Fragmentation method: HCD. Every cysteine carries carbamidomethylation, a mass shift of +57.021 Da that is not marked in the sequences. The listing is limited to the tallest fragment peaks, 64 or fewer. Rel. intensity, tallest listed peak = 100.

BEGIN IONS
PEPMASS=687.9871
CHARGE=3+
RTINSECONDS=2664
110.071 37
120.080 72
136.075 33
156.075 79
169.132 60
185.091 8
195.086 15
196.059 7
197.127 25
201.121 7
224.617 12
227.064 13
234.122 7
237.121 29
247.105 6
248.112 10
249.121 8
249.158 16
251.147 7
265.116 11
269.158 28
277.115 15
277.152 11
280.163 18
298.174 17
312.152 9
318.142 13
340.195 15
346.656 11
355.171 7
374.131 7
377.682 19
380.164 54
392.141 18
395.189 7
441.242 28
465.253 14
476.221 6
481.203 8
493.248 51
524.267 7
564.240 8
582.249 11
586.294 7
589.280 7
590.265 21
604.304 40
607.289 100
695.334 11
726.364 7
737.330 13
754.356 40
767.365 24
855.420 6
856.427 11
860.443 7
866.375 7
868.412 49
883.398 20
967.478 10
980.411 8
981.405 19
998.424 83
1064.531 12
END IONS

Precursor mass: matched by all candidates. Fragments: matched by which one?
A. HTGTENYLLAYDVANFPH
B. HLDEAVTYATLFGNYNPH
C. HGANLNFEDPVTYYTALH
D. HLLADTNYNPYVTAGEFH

C

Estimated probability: 99%
What each peak is:
- Imm-H, 110.071
- Imm-F, 120.080
- Imm-Y, 136.075
- y1+, 156.075
- internal PV-CO, 169.132
- b2+, 195.086
- internal PV, 197.127
- internal VT, 201.121
- internal TY-CO, 237.121
- internal TY-H2O, 247.105
- b3-H2O+, 248.112
- internal FE-CO, 249.121
- y2-H2O+, 251.147
- internal TY, 265.116
- y2+, 269.158
- internal FE, 277.115
- internal PVT-H2O, 280.163
- internal PVT, 298.174
- internal DPV, 312.152
- y3+, 340.195
- internal FED-H2O, 374.131
- b7++, 377.682
- b4+, 380.164
- internal FED, 392.141
- y4+, 441.242
- a5+, 465.253
- b5-NH3+, 476.221
- b5+, 493.248
- y5-H2O+, 586.294
- b6-H2O+, 589.280
- b6-NH3+, 590.265
- y5+, 604.304
- b6+, 607.289
- a7+, 726.364
- b7-NH3+, 737.330
- b7+, 754.356
- y6+, 767.365
- b8-NH3+, 866.375
- y7+, 868.412
- b8+, 883.398
- y8+, 967.478
- b9-H2O+, 980.411
- b9-NH3+, 981.405
- b9+, 998.424
- y9+, 1064.531